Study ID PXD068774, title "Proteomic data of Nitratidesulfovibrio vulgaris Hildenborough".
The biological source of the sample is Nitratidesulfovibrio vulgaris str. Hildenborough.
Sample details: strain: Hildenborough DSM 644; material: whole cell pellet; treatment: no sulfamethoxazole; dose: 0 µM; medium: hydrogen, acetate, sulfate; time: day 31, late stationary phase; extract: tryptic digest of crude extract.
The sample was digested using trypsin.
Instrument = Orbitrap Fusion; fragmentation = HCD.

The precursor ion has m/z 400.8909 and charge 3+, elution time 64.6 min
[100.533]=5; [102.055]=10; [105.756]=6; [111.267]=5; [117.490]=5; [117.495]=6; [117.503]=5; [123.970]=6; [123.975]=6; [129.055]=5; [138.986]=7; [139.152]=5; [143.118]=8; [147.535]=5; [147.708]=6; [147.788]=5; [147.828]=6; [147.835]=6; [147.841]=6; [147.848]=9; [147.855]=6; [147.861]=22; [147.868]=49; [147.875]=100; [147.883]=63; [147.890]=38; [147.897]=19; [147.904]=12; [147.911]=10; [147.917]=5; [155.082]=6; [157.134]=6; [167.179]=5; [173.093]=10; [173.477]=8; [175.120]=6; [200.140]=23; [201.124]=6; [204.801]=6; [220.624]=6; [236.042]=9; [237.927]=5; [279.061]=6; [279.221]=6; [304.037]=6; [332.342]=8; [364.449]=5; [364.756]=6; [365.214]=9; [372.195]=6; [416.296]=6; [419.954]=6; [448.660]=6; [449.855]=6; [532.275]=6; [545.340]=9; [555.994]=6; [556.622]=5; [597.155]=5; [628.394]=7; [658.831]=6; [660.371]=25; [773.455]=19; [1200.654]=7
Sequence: AENILDELRK
Probability: 0.90
Theoretical neutral mass: 1199.6510 Da
Mass error: -0.1 ppm
Cleavages seen: 4 of 9
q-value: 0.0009
Organism: Nitratidesulfovibrio vulgaris
Observed mass: 1199.651 Da
Residues whose order the peaks leave open: A1-I4, L8-K10
Matched peaks: 660.371 y(5)+; 200.140 y(3)-NH3++; 773.455 y(6)+; 102.055 E immonium; 173.093 a(2)+; 545.340 y(4)+; 1200.654 precursor+; 416.296 y(3)+